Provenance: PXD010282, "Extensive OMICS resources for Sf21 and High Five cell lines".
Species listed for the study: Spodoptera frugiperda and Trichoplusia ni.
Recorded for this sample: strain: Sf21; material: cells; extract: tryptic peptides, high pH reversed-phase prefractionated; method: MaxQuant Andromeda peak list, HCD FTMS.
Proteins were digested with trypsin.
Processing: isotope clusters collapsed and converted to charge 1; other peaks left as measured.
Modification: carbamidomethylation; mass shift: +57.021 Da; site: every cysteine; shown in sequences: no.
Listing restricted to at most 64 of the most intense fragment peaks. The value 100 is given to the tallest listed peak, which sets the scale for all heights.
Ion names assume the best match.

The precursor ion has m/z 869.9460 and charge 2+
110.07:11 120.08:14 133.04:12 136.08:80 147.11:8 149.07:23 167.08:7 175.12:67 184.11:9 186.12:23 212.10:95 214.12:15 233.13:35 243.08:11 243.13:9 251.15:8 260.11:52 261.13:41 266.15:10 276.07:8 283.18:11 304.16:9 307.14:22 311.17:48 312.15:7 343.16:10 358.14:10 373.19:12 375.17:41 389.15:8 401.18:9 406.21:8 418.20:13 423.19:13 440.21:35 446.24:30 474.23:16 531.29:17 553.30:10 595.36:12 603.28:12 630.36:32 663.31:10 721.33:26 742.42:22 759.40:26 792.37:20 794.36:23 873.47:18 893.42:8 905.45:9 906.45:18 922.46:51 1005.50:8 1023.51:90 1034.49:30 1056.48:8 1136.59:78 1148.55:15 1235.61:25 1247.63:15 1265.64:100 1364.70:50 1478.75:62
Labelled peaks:
y1 175.12
y2 304.16
y3 418.20
y4 531.29
y5 630.36
y6 759.40
y7 922.46
y8 1023.51
y9 1136.59
y10 1265.64
y11 1364.70
y12 1478.75
b2 261.13
b3 375.17
b4 474.23
b5 603.28
y3-NH3 401.18
y8-H2O 1005.50
y10-H2O 1247.63
b3-NH3 358.14
a2 233.13
a4 446.24
int(PN-CO) 184.11
int(NV-CO) 186.12
int(PN) 212.10
int(NV) 214.12
int(EL) 243.13
int(PNV) 311.17
int(NVE) 343.16
int(PNVE) 440.21
int(PNVEL) 553.30
imm. Y 136.08
Call: YPNVELTYEVLNER
Est. probability: 90%
Not ruled out: -
Elemental formula: C78H119N19O26; Precursor mass error: +11.5 ppm; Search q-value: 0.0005; Order taken from the database: Y1-P2